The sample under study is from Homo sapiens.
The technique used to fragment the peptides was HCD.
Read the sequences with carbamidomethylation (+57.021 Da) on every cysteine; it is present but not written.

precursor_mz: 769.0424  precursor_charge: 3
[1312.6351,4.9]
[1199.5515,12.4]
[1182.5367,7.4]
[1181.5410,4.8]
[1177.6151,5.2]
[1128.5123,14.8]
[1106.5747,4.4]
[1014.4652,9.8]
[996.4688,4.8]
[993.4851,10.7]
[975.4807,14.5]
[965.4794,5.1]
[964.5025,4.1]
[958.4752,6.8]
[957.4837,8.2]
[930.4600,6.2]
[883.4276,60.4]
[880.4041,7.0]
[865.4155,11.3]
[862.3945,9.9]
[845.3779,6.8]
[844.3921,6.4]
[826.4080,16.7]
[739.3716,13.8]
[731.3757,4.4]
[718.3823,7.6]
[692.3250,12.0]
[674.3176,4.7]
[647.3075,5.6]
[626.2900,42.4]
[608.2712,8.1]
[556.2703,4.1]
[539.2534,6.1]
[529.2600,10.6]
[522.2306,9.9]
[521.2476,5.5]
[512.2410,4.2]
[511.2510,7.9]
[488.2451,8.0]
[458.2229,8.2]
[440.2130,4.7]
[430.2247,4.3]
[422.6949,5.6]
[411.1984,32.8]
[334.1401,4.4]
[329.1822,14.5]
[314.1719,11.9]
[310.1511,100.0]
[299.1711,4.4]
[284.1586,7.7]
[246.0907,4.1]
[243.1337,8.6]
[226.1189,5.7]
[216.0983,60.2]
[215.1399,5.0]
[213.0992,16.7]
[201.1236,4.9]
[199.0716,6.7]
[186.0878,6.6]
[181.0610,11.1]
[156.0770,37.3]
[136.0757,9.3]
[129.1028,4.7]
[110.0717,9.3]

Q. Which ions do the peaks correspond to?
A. y1 at 156.0770, y2 at 213.0992, y3 at 310.1511, y4 at 411.1984, y5 at 539.2534, y6 at 626.2900, y7 at 739.3716, y8 at 826.4080, y9 at 883.4276, y10 at 1014.4652, y11 at 1128.5123, y12 at 1199.5515, y13 at 1312.6351, b2 at 216.0983, b3 at 329.1822, b4 at 458.2229, b5 at 529.2600, b6 at 692.3250, b8 at 880.4041, b9 at 993.4851, b10 at 1106.5747, b11 at 1177.6151, y5-H2O at 521.2476, y5-NH3 at 522.2306, y9-H2O at 865.4155, y10-H2O at 996.4688, y12-H2O at 1181.5410, b2-NH3 at 199.0716, b4-H2O at 440.2130, b5-H2O at 511.2510, b5-NH3 at 512.2410, b6-H2O at 674.3176, b8-H2O at 862.3945, b9-H2O at 975.4807, int(AN) at 186.0878, int(SL) at 201.1236, int(TL) at 215.1399, int(LE) at 243.1337, int(NM) at 246.0907, int(LAN) at 299.1711, int(LEA) at 314.1719, Imm-H at 110.0717, Imm-Y at 136.0757

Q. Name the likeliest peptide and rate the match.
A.
- SQLEAYSTLLANMGSLSQTPGH (confidence 99%)